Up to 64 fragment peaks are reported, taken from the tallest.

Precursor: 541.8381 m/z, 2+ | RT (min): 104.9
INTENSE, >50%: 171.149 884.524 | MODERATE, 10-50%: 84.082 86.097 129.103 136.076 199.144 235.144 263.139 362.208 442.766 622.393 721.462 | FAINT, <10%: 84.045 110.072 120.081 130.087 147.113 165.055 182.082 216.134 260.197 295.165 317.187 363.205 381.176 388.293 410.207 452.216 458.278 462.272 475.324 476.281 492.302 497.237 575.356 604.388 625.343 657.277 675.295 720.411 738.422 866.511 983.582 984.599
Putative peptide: VVYVFSKLK [0.99]
Mods: none | Formula: C54H87N11O12 | Monoisotopic mass: 1081.6536 Da | Matched intensity: 90% | Backbone bonds with an ion: 8 of 8 | Protein: Melanoma-derived growth regulatory protein (MIA, Q16674) | Residues: 69-77 | Stretches of unproven order: none
Fragment ions: 84.082 = imm K-NH3 | 86.097 = imm L/I | 120.081 = imm F | 129.103 = y1-H2O | 130.087 = y1-NH3 | 136.076 = imm Y | 147.113 = y1 | 171.149 = a2 | 199.144 = b2 | 216.134 = internal-SK | 235.144 = internal-VY-CO | 260.197 = y2 | 263.139 = internal-VY | 362.208 = b3 | 363.205 = internal-FSK | 388.293 = y3 | 410.207 = internal-YVF | 442.766 = y7(2+) | 462.272 = internal-VFSK | 475.324 = y4 | 492.302 = y8(2+) | 497.237 = internal-YVFS | 604.388 = y5-H2O | 622.393 = y5 | 721.462 = y6 | 866.511 = y7-H2O | 884.524 = y7

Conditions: Sample organism: Homo sapiens. Recorded for this sample: material: glioblastoma cell line cells. Fragmented using HCD.